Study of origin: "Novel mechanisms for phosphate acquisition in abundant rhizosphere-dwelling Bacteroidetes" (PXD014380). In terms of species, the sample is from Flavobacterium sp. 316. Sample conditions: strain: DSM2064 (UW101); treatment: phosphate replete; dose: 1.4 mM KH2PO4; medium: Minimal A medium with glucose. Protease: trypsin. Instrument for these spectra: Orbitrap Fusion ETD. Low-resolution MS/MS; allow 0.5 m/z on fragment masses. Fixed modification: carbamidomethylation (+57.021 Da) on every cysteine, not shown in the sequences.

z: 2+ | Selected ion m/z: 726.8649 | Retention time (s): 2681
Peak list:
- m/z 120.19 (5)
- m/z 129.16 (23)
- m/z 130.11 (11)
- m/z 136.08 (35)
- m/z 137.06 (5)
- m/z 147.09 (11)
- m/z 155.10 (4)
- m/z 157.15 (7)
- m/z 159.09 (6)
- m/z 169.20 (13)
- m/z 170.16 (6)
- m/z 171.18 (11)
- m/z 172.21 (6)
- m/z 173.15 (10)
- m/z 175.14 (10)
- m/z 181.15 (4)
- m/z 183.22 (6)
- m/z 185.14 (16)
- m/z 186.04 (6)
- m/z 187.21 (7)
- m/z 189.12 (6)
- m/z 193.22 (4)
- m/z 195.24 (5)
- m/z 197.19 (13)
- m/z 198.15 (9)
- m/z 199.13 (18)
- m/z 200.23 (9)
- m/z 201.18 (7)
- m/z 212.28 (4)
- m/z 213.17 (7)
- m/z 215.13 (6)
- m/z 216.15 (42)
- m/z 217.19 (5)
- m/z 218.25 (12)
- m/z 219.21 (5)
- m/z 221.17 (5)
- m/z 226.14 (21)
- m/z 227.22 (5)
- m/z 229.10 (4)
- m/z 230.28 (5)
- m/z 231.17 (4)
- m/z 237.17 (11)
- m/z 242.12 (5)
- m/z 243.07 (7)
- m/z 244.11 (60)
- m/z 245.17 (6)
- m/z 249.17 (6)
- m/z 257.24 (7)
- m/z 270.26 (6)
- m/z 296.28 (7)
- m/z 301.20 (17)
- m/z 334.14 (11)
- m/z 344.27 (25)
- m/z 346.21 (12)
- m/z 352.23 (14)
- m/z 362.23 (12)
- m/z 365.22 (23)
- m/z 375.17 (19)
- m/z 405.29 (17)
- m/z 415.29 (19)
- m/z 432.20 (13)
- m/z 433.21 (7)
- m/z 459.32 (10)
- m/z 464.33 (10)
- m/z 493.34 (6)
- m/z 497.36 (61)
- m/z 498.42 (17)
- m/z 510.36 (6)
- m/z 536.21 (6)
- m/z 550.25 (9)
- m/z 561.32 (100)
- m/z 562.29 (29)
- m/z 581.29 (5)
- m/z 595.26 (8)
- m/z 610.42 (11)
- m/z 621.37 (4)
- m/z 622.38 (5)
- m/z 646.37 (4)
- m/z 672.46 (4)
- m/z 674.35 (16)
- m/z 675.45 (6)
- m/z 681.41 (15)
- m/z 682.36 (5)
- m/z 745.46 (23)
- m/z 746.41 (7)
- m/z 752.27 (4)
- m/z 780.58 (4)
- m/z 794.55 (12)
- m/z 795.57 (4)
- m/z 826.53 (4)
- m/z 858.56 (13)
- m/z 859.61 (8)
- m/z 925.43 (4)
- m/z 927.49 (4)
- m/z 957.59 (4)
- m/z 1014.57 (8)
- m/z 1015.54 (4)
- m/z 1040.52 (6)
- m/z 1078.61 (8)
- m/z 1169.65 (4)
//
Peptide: NEMGYIAIPVM(ox)AK (99%)
Chemical formula: C64H105N15O19S2 | Precursor error: -0.0 ppm | Explained intensity: 44% | Cleavages seen: 11 of 12 | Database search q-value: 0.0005 | Protein: Outer membrane protein beta-barrel domain-containing protein (BB050_02377, A0AAC9D0F6) | Protein positions: 93-105 | Measured neutral mass: 1451.715 Da
Fragment annotation: y5 561.32 | b2 244.11 | a2 216.15 | imm Y 136.08 | y5 M+1 562.29 | y3 365.22 | y7 745.46 | y1-18 129.16 | b2-18 226.14 | b4-17 415.29 | b3 375.17 | y6 674.35 | b4 432.20 | y8 858.56 | y2 218.25 | y1 147.09 | y4 464.33 | b5 595.26 | y8 M+1 859.61 | y10 1078.61 | y7 M+1 746.41 | y6 M+1 675.45